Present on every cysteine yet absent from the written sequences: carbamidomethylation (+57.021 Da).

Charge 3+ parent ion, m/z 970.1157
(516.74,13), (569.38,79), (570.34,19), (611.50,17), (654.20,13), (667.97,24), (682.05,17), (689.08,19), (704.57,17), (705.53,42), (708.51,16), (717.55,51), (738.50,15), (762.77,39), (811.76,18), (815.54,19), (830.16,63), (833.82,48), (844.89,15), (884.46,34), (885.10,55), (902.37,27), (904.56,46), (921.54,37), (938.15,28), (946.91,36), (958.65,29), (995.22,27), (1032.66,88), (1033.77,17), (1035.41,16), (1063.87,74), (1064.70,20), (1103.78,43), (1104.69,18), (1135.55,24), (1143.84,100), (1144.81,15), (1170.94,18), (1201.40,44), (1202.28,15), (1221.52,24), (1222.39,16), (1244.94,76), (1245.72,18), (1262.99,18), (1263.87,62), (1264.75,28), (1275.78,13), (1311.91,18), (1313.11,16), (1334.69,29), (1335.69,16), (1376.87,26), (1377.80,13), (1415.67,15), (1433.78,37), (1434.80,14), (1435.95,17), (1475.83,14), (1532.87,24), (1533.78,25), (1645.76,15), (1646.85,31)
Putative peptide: AGEYSDCHDADLVVICAGAAQK[Label:13C(6)15N(2)]PGETR[Label:13C(6)15N(4)] (99%)
Formula: C107[13C]12H188N30[15N]6O44S2 | Error: +0.2 ppm | Intensity explained: 72% | Bond coverage: 19 of 26 | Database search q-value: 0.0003 | Source protein: L-lactate dehydrogenase 1 (ldh1, A6QDL6) | Order taken from the database: G2-Y4, G18-A19, P23-R27
Ions assigned: y5+ at 569.38, y5+ 13C at 570.34, b11++ at 611.50, b12++ at 667.97, y13++ at 689.08, y6+ at 705.53, b13-H2O++ at 708.51, b13++ at 717.55, y14++ at 738.50, y7-H2O+ at 815.54, y7+ at 833.82, y16++ at 844.89, y17++ at 902.37, y8+ at 904.56, y26+++ at 946.91, y9-NH3+ or b18-H2O++ at 958.65, y19++ at 995.22, y10+ at 1032.66, y10+ 13C at 1033.77, b9+ at 1035.41, y20++ at 1063.87, y11+ at 1103.78, y11+ 13C at 1104.69, y21++ at 1143.84, b22++ at 1170.94, y22++ at 1201.40, b11+ at 1221.52, b11+ 13C at 1222.39, y23++ at 1244.94, y12+ at 1263.87, y12+ 13C at 1264.75, b12+ at 1334.69, b12+ 13C at 1335.69, y13+ at 1376.87, y13+ 13C at 1377.80, b13-H2O+ at 1415.67, b13+ at 1433.78, b13+ 13C at 1434.80, y14+ at 1475.83, b14+ at 1532.87, b14+ 13C at 1533.78, b15+ at 1645.76

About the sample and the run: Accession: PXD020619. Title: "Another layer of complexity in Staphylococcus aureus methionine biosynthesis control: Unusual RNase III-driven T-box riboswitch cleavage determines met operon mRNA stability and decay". Species: Staphylococcus aureus subsp. aureus str. Newman. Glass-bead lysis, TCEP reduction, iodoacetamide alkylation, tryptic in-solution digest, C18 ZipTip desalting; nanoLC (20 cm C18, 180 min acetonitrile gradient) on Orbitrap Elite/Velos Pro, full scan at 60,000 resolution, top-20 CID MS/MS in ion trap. The peptides result from digestion with trypsin. Fragment masses are of low resolution, good to about 0.5 m/z.